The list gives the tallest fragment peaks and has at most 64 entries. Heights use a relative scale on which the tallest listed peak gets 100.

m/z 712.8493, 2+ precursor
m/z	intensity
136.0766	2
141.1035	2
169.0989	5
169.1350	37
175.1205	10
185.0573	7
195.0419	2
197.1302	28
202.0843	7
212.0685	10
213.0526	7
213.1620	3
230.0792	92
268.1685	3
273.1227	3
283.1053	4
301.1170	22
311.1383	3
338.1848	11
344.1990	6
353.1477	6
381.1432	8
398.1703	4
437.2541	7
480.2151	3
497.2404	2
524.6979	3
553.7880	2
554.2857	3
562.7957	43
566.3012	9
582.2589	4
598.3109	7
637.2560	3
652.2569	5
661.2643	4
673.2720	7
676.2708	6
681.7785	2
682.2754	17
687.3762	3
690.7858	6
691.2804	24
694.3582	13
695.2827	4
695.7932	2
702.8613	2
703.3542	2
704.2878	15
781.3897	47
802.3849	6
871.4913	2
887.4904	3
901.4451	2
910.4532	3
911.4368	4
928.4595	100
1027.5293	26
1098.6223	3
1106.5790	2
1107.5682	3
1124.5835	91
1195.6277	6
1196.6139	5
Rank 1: DNAPVFSQEVYR - confident, 99%
Formula: C63H93N17O21; Calculated mass: 1423.6732 Da; Intensity explained: 80%; Bonds covered: 10 of 11; Protein match: Protocadherin gamma-B1 (PCDHGB1, Q9Y5G3); Protein's organism: Homo sapiens; Precursor neutral mass: 1423.684 Da; Stretches of unproven order: D1-N2
Assignments: 136.08 = immonium Y | 141.10 = AP-CO internal | 169.10 = AP internal | 169.14 = PV-CO internal | 175.12 = y1 | 197.13 = PV internal | 202.08 = a2 | 212.07 = b2-H2O | 213.05 = b2-NH3 | 230.08 = b2 | 268.17 = APV internal | 273.12 = a3 | 283.11 = b3-H2O | 301.12 = b3 | 338.18 = y2 | 344.20 = PVF internal | 381.14 = b4-NH3 | 398.17 = b4 | 437.25 = y3 | 480.22 = b5-NH3 | 497.24 = b5 | 553.79 = y9-H2O²⁺ | 554.29 = y9-NH3²⁺ | 562.80 = y9²⁺ | 566.30 = y4 | 598.31 = y10²⁺ | 694.36 = y5 | 781.39 = y6 | 910.45 = y7-H2O | 911.44 = y7-NH3 | 928.46 = y7 | 1027.53 = y8 | 1106.58 = y9-H2O | 1124.58 = y9 | 1195.63 = y10

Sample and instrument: The sample originates from Homo sapiens. Precursor fragmentation: HCD.